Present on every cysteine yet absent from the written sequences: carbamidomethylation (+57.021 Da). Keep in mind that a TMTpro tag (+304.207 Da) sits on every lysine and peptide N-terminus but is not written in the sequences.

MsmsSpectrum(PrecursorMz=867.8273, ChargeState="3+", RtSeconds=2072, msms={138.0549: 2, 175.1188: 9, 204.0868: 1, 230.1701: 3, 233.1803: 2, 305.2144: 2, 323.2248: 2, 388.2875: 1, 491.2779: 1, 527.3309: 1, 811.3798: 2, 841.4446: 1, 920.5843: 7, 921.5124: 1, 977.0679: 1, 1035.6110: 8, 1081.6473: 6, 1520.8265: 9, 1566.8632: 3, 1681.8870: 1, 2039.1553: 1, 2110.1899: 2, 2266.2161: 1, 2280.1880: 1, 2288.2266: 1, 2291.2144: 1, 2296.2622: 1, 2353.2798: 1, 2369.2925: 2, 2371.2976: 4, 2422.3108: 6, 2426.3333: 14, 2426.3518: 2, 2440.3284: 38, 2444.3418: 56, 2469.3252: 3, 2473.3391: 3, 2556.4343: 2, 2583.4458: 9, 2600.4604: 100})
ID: GEASKPTTADN[Deamidated]KVVDR - 90%
Mods: deamidation on N11 | Chemical formula: C93[13C]21H192N24[15N]6O37 | Calculated monoisotopic mass: 2600.4591 Da | Error: +0.4 ppm | Intensity explained: 15% | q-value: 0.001 | Protein: Microtubule-associated protein 6 (Map6, Q63560) | Position in protein: 517-532 | Taxon: Rattus norvegicus | Order not fixed by the main ion series: G1-E2, A3-S4, P6-D10, K12-D15
Annotation:
ion	m/z
y1	175.1188
whole tag	305.2144
b2	491.2779
b11^2	841.4446
y5	920.5843
y12^2	977.0679
y6	1035.6110
b5	1081.6473
y11	1520.8265
b10	1566.8632
b11	1681.8870

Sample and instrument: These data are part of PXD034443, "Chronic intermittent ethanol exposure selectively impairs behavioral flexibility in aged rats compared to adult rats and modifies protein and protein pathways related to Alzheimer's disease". The sample material stems from Rattus norvegicus. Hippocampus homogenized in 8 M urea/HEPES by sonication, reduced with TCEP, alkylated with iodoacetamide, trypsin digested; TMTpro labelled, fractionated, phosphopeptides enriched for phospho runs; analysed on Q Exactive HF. The sample: material: hippocampus; time: young adult (8 weeks old at start); tmt mix: ethanol gavage and water gavage rats; fraction: 22. Protein cleavage by trypsin. MS instrument: Q Exactive HF.